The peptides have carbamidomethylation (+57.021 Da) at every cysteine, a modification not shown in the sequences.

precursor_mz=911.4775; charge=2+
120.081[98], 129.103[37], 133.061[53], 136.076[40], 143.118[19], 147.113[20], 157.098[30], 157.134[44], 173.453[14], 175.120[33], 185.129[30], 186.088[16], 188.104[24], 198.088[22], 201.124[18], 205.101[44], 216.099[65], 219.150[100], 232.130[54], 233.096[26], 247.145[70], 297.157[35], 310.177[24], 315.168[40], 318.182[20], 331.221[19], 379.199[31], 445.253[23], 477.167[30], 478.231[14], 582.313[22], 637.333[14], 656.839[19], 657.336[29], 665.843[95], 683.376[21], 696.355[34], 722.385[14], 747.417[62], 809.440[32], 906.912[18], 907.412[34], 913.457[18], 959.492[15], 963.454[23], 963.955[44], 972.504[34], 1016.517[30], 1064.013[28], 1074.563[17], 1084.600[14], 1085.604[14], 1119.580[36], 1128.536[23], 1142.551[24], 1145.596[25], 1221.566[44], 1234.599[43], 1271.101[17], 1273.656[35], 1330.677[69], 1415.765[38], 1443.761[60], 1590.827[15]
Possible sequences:
#1 NTVYLRPETAQGIFVN (0.99)
Modifications: none
Elemental formula: C82H128N22O25
Calculated monoisotopic mass: 1820.9421 Da
Share of listed intensity explained: 55%
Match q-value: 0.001
Order not fixed by the main ion series: N1-T2, L5-R6, P7-T9
Peak annotations: 133.061 -> y1 | 232.130 -> y2 | 379.199 -> y3 | 216.099 -> b2 | 315.168 -> b3 | 478.231 -> b4 | 747.417 -> b6 | 1074.563 -> b9 | 1145.596 -> b10 | 1273.656 -> b11 | 637.333 -> b11²⁺ | 1330.677 -> b12 | 665.843 -> b12²⁺ | 1443.761 -> b13 | 722.385 -> b13²⁺ | 1590.827 -> b14 | 198.088 -> b2-H2O | 297.157 -> b3-H2O | 656.839 -> b12-H2O²⁺ | 657.336 -> b12-NH3²⁺ | 188.104 -> a2 | 1415.765 -> a13 | 186.088 -> internal-QG | 201.124 -> internal-TV | 219.150 -> internal-FV-CO | 247.145 -> internal-FV | 318.182 -> internal-GIF | 120.081 -> imm. F | 136.076 -> imm. Y

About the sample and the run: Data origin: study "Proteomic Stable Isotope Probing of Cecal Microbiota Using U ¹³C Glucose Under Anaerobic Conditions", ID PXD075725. Sample details: organism: mouse cecal microbiota; treatment: 100% U-13C glucose labelling; medium: deoxygenated M9 medium with 0.3 g/L sodium thioglycolate; setting: anaerobic incubation. Peptides were produced with trypsin as the protease. Note that the data were acquired on Orbitrap Fusion Lumos with HCD fragmentation.